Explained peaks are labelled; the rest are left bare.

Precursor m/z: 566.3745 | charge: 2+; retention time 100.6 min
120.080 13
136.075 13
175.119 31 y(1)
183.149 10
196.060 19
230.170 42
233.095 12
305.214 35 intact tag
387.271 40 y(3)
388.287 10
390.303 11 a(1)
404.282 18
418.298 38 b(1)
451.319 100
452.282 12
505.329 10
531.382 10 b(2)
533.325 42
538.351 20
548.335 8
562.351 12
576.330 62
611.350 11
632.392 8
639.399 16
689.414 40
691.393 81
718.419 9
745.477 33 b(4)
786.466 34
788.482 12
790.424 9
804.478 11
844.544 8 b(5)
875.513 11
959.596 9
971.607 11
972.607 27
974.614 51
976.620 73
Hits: {"[+304.2071]-LIVDVIR": 0.85, "something else": 0.15}
Modified residues: a TMTpro tag on the N-terminus
Share of listed intensity explained: 20%
Bond coverage: 5 of 6
Protein match: Ras GTPase-activating-like protein IQGAP1 (Iqgap1, Q9JKF1)
Residues: 1391-1397
Taxon: Mus musculus
Probable second peptide in the scan: [+304.2071]-SLGEIAALTSK[+304.2071] [z=3] - y(1) 451.319, b(2) 505.329, y(2) 538.351, b(3) 562.351, y(3) 639.399, b(4) 691.393, b(5) 804.478, b(6) 875.513

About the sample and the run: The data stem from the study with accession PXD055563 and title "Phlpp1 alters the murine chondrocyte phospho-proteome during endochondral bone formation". Biological source: Mus musculus. Peptides were generated by digestion with trypsin. Instrument used: Orbitrap Fusion Lumos.